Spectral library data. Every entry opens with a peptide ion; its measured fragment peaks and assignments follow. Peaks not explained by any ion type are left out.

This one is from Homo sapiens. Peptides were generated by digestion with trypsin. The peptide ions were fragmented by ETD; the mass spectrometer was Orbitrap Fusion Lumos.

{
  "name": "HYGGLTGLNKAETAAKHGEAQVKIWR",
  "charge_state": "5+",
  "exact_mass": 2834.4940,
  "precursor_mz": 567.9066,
  "mz_array": [159.10, 318.15, 375.18, 407.24, 442.76, 458.26, 507.29, 593.65, 604.32, 629.83, 636.35, 646.33, 680.35, 715.87, 716.37, 739.41, 739.91, 751.39, 764.74, 789.93, 790.44, 793.75, 815.44, 840.45, 840.79, 893.47, 893.81, 912.48, 977.00, 977.50, 1012.51, 1013.02, 1258.65],
  "intensity_array": [57.0, 74.2, 62.4, 70.4, 54.7, 82.9, 47.4, 31.9, 51.0, 43.1, 28.2, 66.0, 33.6, 26.4, 31.3, 36.7, 41.4, 28.0, 28.5, 34.4, 49.5, 35.6, 51.6, 33.0, 56.5, 34.2, 97.7, 53.6, 35.9, 81.1, 45.7, 100.0, 45.9],
  "annotation": ["z1", "c2", "c3", "z6++", "z7++", "z3", "z8++", "z16+++", "z10++", "c12++", "z17+++", "c6", "c13++", "c14++", "c14++ 13C", "z13++", "z13++ 13C", "c15++", "z21+++", "z14++", "z14++ 13C", "c23+++", "c16++", "z24+++", "z24+++ 13C", "c25+++", "c25+++ 13C", "c18++", "c19++", "c19++ 13C", "c20++", "c20++ 13C", "c12"]
}
Conf.: 99%